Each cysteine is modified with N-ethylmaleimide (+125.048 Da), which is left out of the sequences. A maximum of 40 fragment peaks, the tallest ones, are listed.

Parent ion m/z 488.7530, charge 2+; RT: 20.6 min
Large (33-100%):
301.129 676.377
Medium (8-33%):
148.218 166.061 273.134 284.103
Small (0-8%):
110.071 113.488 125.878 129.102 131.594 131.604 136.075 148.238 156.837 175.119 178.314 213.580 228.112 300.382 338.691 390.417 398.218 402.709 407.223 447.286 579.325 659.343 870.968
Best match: YHPAVYAR
Certainty: 98%
Close rivals: none found
Theoretical neutral mass: 975.4926 Da
Share of listed intensity explained: 71%
Cleavages seen: 4 of 7
Taxon: Rhodotorula toruloides
Observed mass: 975.491 Da
Order taken from the database: A4-A7
Peak assignments: imm(H) (110.071) | imm(Y) (136.075) | y_1 (175.119) | a_2 (273.134) | b_2 (301.129) | y_6^2 (338.691) | y_7^2 (407.223) | y_5 (579.325) | y_6 (676.377)

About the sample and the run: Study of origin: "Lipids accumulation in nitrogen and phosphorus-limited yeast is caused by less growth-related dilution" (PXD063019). Organisms in this study: Yarrowia lipolytica and Rhodotorula toruloides. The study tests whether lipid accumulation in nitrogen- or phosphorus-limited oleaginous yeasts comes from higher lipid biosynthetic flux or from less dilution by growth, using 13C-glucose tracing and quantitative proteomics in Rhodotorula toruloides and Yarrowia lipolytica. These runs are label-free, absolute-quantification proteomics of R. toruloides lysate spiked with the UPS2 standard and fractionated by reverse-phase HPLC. Sample conditions: strain: IFO0880; material: cells; method: label-free data-dependent acquisition, Orbitrap Fusion Lumos. The protease used was trypsin. Fragmentation type: HCD.